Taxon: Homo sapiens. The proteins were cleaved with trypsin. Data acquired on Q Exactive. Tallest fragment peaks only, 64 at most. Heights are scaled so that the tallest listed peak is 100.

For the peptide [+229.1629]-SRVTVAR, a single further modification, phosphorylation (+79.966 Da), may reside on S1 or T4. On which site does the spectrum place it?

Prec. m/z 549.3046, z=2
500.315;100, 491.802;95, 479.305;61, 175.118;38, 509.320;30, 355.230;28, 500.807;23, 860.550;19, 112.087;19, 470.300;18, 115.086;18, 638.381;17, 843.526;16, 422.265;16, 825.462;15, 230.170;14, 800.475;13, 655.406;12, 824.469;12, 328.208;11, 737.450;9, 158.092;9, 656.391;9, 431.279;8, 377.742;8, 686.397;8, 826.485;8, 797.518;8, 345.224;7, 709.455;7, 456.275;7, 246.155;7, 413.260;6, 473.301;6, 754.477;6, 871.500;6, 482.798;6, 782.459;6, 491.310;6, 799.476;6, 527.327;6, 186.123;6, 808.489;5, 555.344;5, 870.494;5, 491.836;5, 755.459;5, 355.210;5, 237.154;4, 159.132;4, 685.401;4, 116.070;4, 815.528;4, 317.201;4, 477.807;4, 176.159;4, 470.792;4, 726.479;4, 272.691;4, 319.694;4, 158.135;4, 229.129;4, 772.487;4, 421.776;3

On the basis of b1 at 317.201 and b2 at 473.301, the site that fits is T4, not S1. The modification is located at T4, i.e. [+229.1629]-SRVT[+79.9663]VAR.

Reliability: near certain, 99%
Ion assignments: 112.087 [R-17 immonium], 158.092 [y1-17], 175.118 [y1], 229.129 [y2-17], 230.170 [cleaved tag], 246.155 [y2], 317.201 [b1], 328.208 [b4-98^2+], 345.224 [y3], 377.742 [b5-98^2+], 413.260 [b6-98^2+], 456.275 [b2-17], 473.301 [b2], 500.315 [precursor-98^2+], 527.327 [y5-98], 555.344 [b3-17], 655.406 [b4-98], 754.477 [b5-98]